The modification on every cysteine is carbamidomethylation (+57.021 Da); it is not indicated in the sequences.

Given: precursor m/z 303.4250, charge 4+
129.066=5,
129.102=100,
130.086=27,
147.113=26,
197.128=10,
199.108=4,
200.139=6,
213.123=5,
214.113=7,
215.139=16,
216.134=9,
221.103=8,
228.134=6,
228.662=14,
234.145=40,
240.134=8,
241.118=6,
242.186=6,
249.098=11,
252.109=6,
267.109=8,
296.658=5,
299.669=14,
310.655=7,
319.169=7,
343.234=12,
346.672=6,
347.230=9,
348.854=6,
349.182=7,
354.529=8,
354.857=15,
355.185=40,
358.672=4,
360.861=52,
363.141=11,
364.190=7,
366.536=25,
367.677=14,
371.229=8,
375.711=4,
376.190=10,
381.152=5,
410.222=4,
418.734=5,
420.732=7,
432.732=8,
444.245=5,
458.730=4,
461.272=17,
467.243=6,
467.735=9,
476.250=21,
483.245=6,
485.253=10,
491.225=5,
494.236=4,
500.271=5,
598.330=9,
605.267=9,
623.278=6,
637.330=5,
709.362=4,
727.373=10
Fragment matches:
129.10  y1-H2O+
130.09  y1-NH3+
147.11  y1+
200.14  int. NL-CO
216.13  y2-H2O+
228.13  int. NL
234.15  y2+
242.19  b2+
249.10  int. EH-H2O
252.11  int. HN
267.11  int. EH
299.67  y5++
343.23  a3+
347.23  y3+
355.19  y6-H2O++
363.14  int. EHN-H2O
364.19  y6++
366.54  y9+++
371.23  b3+
375.71  b6++
381.15  int. EHN
420.73  y7++
432.73  b7++
444.25  y4-NH3+
461.27  y4+
476.25  y8-H2O++
485.25  y8++
494.24  int. IEHN
500.27  int. KEIE
598.33  y5+
709.36  y6-H2O+
727.37  y6+
Sequences that fit: {"LKEIEHNLSK": 0.99}
PTMs: none | Matched intensity: 63% | Taxon: Homo sapiens | Precursor neutral mass: 1209.671 Da

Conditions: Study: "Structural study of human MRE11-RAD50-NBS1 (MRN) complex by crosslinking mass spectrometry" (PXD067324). Origin (species): Homo sapiens. Recorded for this sample: material: purified recombinant MRN complex with ATM and DNA; strain: Expi293F (expression host); treatment: BS3 crosslinking with 80 bp dsDNA, ATP and ATM; extract: in-gel trypsin digest. Digestion: trypsin. Mass spectrometer used: Orbitrap Exploris 480. Processing: isotope clusters collapsed and converted to charge 1; other peaks left as measured.